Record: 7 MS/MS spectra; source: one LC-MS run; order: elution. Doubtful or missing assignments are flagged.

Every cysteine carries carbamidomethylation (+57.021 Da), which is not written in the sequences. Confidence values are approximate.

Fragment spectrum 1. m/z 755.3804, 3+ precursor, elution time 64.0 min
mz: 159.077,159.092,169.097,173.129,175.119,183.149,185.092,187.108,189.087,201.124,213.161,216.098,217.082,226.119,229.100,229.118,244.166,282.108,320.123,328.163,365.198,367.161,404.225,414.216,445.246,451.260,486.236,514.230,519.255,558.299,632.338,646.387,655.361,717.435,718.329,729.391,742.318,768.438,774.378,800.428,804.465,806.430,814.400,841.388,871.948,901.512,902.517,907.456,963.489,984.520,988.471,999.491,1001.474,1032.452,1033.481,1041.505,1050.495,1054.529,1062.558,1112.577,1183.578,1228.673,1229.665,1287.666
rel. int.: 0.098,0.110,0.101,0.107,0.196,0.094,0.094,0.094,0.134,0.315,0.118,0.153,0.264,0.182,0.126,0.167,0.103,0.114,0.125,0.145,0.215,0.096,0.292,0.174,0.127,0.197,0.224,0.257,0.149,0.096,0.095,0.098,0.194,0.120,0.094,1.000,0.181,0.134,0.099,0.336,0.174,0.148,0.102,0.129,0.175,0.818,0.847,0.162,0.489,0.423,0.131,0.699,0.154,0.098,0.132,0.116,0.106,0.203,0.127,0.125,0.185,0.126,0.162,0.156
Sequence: SESEPFTVVGPAVYAPLDSAAR isolated at M+1 0.99
Fragment assignments:
  175.119 y1
  404.225 y4
  519.255 y5
  632.338 y6
  729.391 y7
  365.198 y7 2+
  800.428 y8
  963.489 y9
  1062.558 y10
  1287.666 y13
  217.082 b2
  1033.481 b10
  558.299 y11-H2O 2+
  189.087 a2
  226.119 internal GPA
  445.246 internal PFTV

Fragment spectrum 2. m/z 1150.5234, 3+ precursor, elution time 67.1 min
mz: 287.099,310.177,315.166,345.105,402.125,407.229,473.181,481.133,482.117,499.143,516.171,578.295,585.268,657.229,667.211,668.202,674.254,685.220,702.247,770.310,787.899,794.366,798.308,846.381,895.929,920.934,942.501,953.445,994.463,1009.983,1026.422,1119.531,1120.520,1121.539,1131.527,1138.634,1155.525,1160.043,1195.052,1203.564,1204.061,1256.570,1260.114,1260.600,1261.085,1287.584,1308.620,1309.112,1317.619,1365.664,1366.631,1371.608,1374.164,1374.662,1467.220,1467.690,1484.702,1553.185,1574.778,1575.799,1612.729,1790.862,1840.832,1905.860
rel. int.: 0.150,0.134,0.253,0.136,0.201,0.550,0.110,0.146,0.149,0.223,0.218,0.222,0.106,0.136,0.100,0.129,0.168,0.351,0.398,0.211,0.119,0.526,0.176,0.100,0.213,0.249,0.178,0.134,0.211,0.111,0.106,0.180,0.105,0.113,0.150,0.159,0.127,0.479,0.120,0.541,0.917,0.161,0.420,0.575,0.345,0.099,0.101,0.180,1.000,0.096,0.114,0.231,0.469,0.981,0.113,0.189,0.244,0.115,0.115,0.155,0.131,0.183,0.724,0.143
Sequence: NDDGNWIDLSGNEIDTDELGRPLDSEGNPYK isolated at M+1 0.99
Fragment assignments:
  310.177 y2
  407.229 y3
  578.295 y5
  794.366 y7
  1119.531 y10
  1574.778 y14
  787.899 y14 2+
  1790.862 y16
  895.929 y16 2+
  1905.860 y17
  953.445 y17 2+
  1009.983 y18 2+
  1131.527 y20 2+
  1160.043 y21 2+
  1203.564 y22 2+
  1260.114 y23 2+
  1317.619 y24 2+
  1374.164 y25 2+
  1467.220 y26 2+
  345.105 b3
  402.125 b4
  516.171 b5
  702.247 b6
  1371.608 b25 2+
  1195.052 y22-NH3 2+
  1308.620 y24-H2O 2+
  1309.112 y24-NH3 2+
  1365.664 y25-NH3 2+
  499.143 b5-NH3
  685.220 b6-NH3
  798.308 b7-NH3
  1026.422 b9-NH3
  674.254 a6
  287.099 internal DGN
  473.181 internal DGNW
  1204.061 y22 2+ iso1
  1374.662 y25 2+ iso1

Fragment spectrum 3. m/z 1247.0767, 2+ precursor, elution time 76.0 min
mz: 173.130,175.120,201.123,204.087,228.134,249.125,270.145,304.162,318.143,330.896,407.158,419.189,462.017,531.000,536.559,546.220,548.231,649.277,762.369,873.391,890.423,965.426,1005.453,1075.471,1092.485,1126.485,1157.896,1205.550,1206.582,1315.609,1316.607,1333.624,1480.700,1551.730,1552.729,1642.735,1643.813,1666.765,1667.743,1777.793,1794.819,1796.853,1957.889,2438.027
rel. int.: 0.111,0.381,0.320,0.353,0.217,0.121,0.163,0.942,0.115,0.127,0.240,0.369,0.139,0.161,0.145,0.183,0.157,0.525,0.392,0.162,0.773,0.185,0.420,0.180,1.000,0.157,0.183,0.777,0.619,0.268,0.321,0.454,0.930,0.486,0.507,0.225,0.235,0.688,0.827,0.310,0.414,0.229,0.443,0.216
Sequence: LSSTFYQDAFQLSDQLTEDER 0.99
Cleavage: one end was not made by the enzyme
Fragment assignments:
  175.120 y1
  304.162 y2
  419.189 y3
  548.231 y4
  649.277 y5
  762.369 y6
  890.423 y7
  1005.453 y8
  1092.485 y9
  1205.550 y10
  1333.624 y11
  1480.700 y12
  1551.730 y13
  1666.765 y14
  1794.819 y15
  1957.889 y16
  201.123 b2
  873.391 y7-NH3
  1075.471 y9-NH3
  1315.609 y11-H2O
  1316.607 y11-NH3
  1777.793 y15-NH3
  270.145 b3-H2O
  173.130 a2
  249.125 internal TF
  407.158 internal YQD
  1552.729 y13 iso1

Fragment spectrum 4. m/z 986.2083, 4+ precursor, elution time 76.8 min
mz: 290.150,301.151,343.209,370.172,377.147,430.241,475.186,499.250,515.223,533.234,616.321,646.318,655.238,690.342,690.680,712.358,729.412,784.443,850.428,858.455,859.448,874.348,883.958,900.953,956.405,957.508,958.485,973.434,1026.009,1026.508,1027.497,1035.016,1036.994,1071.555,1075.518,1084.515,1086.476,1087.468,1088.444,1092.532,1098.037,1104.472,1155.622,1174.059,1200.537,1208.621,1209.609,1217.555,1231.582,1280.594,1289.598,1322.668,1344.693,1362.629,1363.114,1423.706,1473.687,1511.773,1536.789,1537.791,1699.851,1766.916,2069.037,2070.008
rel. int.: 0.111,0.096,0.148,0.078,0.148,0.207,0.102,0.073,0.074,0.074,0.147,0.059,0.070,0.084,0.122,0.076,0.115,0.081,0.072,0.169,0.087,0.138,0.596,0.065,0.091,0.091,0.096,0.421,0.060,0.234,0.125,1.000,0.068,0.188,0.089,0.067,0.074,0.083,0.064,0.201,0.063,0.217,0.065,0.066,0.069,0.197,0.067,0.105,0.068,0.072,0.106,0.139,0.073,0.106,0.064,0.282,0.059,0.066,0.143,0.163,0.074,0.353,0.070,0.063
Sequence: MLDDPTSNVMIFDNYDPGNTYITNHNVELWSPAR isolated at M+2 0.55; or MLDDPTSNVMIFDN(deam)YDPGNTYITNHNVELWSPAR isolated at M+1 0.45
Fragment assignments, taking the likeliest candidate:
  343.209 y3
  430.241 y4
  616.321 y5
  729.412 y6
  858.455 y7
  957.508 y8
  1071.555 y9
  1208.621 y10
  1322.668 y11
  1423.706 y12
  712.358 y12 2+
  1536.789 y13
  1699.851 y14
  850.428 y14 2+
  900.953 y15 2+
  2069.037 y18
  1035.016 y18 2+
  690.342 y18 3+
  1092.532 y19 2+
  1174.059 y20 2+
  475.186 b4
  874.348 b8
  973.434 b9
  1104.472 b10
  1217.555 b11
  1026.009 y18-H2O 2+
  1026.508 y18-NH3 2+
  956.405 b9-NH3
  1086.476 b10-H2O
  1200.537 b11-NH3
  301.151 internal SNV
  370.172 internal PGNT
  377.147 internal FDN
  499.250 internal PTSNV
  533.234 internal PGNTY
  646.318 internal PGNTYI
  690.680 y18 3+ iso1
  1537.791 y13 iso1

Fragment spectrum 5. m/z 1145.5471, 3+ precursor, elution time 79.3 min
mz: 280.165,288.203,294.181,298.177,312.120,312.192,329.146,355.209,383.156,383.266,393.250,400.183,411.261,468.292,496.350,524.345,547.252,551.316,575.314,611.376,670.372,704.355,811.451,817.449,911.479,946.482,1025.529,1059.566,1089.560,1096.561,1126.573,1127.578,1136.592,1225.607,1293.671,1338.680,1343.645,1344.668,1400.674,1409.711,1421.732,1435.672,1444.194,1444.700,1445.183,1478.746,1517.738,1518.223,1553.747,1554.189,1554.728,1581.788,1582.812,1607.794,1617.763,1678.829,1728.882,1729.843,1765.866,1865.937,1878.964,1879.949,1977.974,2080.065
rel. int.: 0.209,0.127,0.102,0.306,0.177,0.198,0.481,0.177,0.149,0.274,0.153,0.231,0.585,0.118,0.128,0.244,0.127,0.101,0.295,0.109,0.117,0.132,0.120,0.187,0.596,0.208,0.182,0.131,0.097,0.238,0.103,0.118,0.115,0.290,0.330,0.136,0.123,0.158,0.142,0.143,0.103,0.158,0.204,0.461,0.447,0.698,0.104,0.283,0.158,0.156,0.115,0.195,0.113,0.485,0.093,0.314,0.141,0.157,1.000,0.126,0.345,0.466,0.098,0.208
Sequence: AQEAFSNGDFDTALTHFTAAIEANPGSAMLHAK isolated at M+1 0.98
Fragment assignments:
  355.209 y3
  468.292 y4
  670.372 y6
  911.479 y9
  1025.529 y10
  1096.561 y11
  1225.607 y12
  1338.680 y13
  1409.711 y14
  1581.788 y16
  1728.882 y17
  1865.937 y18
  2080.065 y20
  1126.573 y22 2+
  1343.645 y26 2+
  1400.674 y27 2+
  1444.194 y28 2+
  1517.738 y29 2+
  1617.763 y31 2+
  329.146 b3
  400.183 b4
  547.252 b5
  1435.672 y28-NH3 2+
  312.120 b3-NH3
  383.156 b4-NH3
  1444.700 y28 2+ iso1

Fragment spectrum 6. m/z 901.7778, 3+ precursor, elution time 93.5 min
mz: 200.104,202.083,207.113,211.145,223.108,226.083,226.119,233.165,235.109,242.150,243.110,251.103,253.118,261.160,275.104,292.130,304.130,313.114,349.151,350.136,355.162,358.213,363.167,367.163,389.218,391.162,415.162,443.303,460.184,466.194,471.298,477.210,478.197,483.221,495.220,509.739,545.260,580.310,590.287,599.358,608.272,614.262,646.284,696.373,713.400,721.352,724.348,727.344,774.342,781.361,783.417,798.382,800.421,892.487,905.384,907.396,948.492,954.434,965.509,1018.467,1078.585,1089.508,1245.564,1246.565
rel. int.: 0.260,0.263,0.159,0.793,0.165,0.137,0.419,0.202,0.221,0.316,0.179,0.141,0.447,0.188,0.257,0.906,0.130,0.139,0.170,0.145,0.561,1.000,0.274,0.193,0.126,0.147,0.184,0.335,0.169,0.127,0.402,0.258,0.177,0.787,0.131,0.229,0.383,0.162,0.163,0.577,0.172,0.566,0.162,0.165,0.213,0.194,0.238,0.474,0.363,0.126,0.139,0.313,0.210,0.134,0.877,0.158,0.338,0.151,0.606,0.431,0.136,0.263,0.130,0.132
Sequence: YQPQEQMIASSYAQLPLFLQNSF 0.99
Cleavage: one end was not made by the enzyme
Fragment assignments:
  253.118 y2
  367.163 y3
  495.220 y4
  965.509 y8
  1078.585 y9
  292.130 b2
  646.284 b5
  774.342 b6
  905.384 b7
  1018.467 b8
  1089.508 b9
  235.109 y2-H2O
  349.151 y3-H2O
  350.136 y3-NH3
  477.210 y4-H2O
  478.197 y4-NH3
  948.492 y8-NH3
  275.104 b2-NH3
  1245.564 b11-H2O
  355.162 internal PQE
  358.213 internal PLF
  363.167 internal YAQ
  389.218 internal FLQ
  471.298 internal LPLF
  483.221 internal QPQE
  599.358 internal PLFLQ
  614.262 internal PQEQM
  713.400 internal PLFLQN
  727.344 internal PQEQMI
  1246.565 b11-H2O iso1

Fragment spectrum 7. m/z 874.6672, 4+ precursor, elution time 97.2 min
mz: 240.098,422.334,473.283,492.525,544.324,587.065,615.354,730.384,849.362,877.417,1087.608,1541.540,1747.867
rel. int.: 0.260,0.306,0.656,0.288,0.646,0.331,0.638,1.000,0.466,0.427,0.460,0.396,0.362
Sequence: DSPEPEENNKDDVDILLDELEQNLDAAALNR isolated at M+1 0.50
Fragment assignments:
  473.283 y4
  544.324 y5
  615.354 y6
  730.384 y7
  849.362 b15 2+

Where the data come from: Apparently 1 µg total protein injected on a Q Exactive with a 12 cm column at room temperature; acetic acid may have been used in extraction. Protease for the digest: trypsin. Fragmentation by HCD.